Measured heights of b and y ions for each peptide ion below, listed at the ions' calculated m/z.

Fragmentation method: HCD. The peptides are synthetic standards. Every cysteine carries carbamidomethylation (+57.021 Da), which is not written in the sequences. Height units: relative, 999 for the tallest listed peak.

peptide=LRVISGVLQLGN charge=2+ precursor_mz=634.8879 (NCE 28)
[133.0608] 350 "y1"
[190.0822] 360 "y2"
[270.1924] 30 "b2"
[303.1663] 480 "y3"
[363.2371] 80 "b7²⁺"
[369.2609] 20 "b3"
[419.7791] 250 "b8²⁺"
[431.2249] 160 "y4"
[482.3449] 160 "b4"
[483.8084] 420 "b9²⁺"
[540.3504] 180 "b10²⁺"
[544.3090] 120 "y5"
[568.8611] 80 "b11²⁺"
[569.3770] 90 "b5"
[626.3984] 100 "b6"
[700.3988] 10 "y7"
[725.4669] 619 "b7"
[787.4308] 40 "y8"
[838.5509] 490 "b8"
[966.6095] 999 "b9"
[1079.6935] 300 "b10"
[1136.7150] 150 "b11"

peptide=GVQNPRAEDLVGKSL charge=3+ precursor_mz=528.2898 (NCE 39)
[132.1019] 310 "y1"
[157.0972] 999 "b2"
[219.1339] 569 "y2"
[252.1630] 40 "y5²⁺"
[285.1557] 220 "b3"
[347.2289] 460 "y3"
[399.1987] 50 "b4"
[404.2504] 859 "y4"
[466.2584] 30 "y9²⁺"
[503.3188] 290 "y5"
[592.8353] 210 "y11²⁺"
[649.8568] 100 "y12²⁺"
[713.8860] 40 "y13²⁺"
[731.4298] 40 "y7"
[967.4592] 320 "b9"
[1080.5432] 579 "b10"
[1184.6633] 70 "y11"

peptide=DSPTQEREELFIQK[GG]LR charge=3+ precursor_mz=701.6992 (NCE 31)
[175.1190] 230 "y1"
[203.0663] 150 "b2"
[288.2030] 150 "y2"
[329.7034] 30 "y4²⁺"
[386.2454] 130 "y5²⁺"
[459.7796] 80 "y6²⁺"
[530.3409] 330 "y3"
[536.7307] 100 "b9²⁺"
[593.2728] 50 "b10²⁺"
[658.3995] 859 "y4"
[723.4148] 60 "y10²⁺"
[771.4835] 549 "y5"
[787.9361] 170 "y11²⁺"
[851.9654] 320 "y12²⁺"
[902.4892] 519 "y13²⁺"
[918.5519] 340 "y6"
[951.0156] 999 "y14²⁺"
[1072.4541] 180 "b9"
[1185.5382] 160 "b10"
[1332.6067] 100 "b11"

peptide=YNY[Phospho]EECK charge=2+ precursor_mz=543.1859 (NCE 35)
[147.1128] 280 "y1"
[278.1135] 280 "b2"
[307.1435] 999 "y2"
[436.1860] 260 "y3"
[461.6543] 10 "y6²⁺"
[521.1432] 190 "b3"
[565.2286] 280 "y4"
[650.1858] 60 "b4"
[779.2284] 30 "b5"
[808.2583] 679 "y5"
[922.3012] 839 "y6"

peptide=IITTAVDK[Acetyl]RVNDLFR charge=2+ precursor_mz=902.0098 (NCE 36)
[175.1190] 330 "y1"
[227.1754] 180 "b2"
[322.1874] 60 "y2"
[328.2231] 60 "b3"
[435.2714] 629 "y3"
[460.2591] 20 "y7²⁺"
[500.3079] 20 "b5"
[545.3118] 999 "y8²⁺"
[550.2984] 20 "y4"
[602.8253] 20 "y9²⁺"
[664.3413] 70 "y5"
[763.4097] 120 "y6"
[788.9257] 60 "y13²⁺"
[845.4678] 30 "y14²⁺"
[1040.6099] 20 "b9"
[1089.6163] 20 "y8"
[1368.7482] 420 "b12"
[1628.9006] 60 "b14"

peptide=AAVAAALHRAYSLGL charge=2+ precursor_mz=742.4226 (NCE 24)
[132.1019] 20 "y1"
[143.0815] 60 "b2"
[189.1234] 80 "y2"
[242.1499] 350 "b3"
[302.2074] 70 "y3"
[313.1870] 300 "b4"
[384.2242] 300 "b5"
[389.2395] 170 "y4"
[431.2563] 30 "b9²⁺"
[455.2613] 410 "b6"
[466.7749] 130 "b10²⁺"
[515.2957] 20 "y9²⁺"
[548.3065] 629 "b11²⁺"
[550.8142] 70 "y10²⁺"
[552.3028] 110 "y5"
[568.3453] 230 "b7"
[586.3328] 180 "y11²⁺"
[591.8226] 759 "b12²⁺"
[621.8513] 460 "y12²⁺"
[623.3399] 70 "y6"
[648.3646] 909 "b13²⁺"
[671.3855] 370 "y13²⁺"
[676.8753] 999 "b14²⁺"
[705.4042] 230 "b8"
[706.9041] 80 "y14²⁺"
[779.4410] 400 "y7"
[861.5054] 140 "b9"
[916.4999] 699 "y8"
[932.5425] 160 "b10"
[1029.5840] 380 "y9"
[1095.6058] 230 "b11"
[1100.6211] 390 "y10"
[1171.6582] 290 "y11"
[1182.6378] 30 "b12"
[1242.6953] 190 "y12"
[1295.7219] 20 "b13"
[1341.7638] 20 "y13"

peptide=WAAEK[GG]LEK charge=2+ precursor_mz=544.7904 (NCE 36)
[147.1128] 280 "y1"
[258.1237] 300 "b2"
[276.1554] 130 "y2"
[329.1608] 60 "b3"
[389.2395] 330 "y3"
[631.3774] 350 "y4"
[760.4199] 280 "y5"
[831.4570] 999 "y6"
[902.4942] 909 "y7"

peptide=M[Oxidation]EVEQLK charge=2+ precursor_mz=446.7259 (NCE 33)
[147.1128] 759 "y1"
[260.1969] 569 "y2"
[277.0853] 330 "b2"
[308.6869] 60 "y5²⁺"
[376.1537] 280 "b3"
[388.2554] 290 "y3"
[505.1963] 90 "b4"
[517.2980] 959 "y4"
[616.3665] 999 "y5"
[633.2549] 30 "b5"
[745.4091] 280 "y6"

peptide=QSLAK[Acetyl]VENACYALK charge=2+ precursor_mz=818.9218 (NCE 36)
[147.1128] 719 "y1"
[216.0979] 799 "b2"
[260.1969] 470 "y2"
[329.1819] 599 "b3"
[331.2340] 460 "y3"
[400.2191] 470 "b4"
[494.2973] 460 "y4"
[654.3279] 679 "y5"
[725.3651] 320 "y6"
[839.4080] 440 "y7"
[968.4506] 999 "y8"
[1067.5190] 979 "y9"
[1237.6245] 310 "y10"
[1308.6616] 280 "y11"

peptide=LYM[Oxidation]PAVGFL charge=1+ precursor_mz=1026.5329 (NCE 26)
[277.1547] 30 "b2"
[424.1901] 240 "b3"
[435.2602] 50 "y4"
[521.2429] 20 "b4"
[592.2800] 200 "b5"
[603.3501] 999 "y6"
[691.3484] 430 "b6"
[748.3698] 140 "b7"
[750.3855] 140 "y7"
[895.4382] 180 "b8"
[913.4488] 20 "y8"

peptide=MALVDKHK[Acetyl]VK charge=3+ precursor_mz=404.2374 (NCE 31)
[147.1128] 330 "y1"
[203.0849] 380 "b2"
[246.1812] 160 "y2"
[277.1765] 220 "y4²⁺"
[316.1689] 90 "b3"
[341.2239] 310 "y5²⁺"
[398.2127] 10 "b7²⁺"
[398.7374] 400 "y6²⁺"
[416.2867] 559 "y3"
[448.2716] 869 "y7²⁺"
[504.8137] 629 "y8²⁺"
[540.3322] 689 "y9²⁺"
[553.3456] 889 "y4"
[681.4406] 410 "y5"
[796.4676] 999 "y6"
[895.5359] 549 "y7"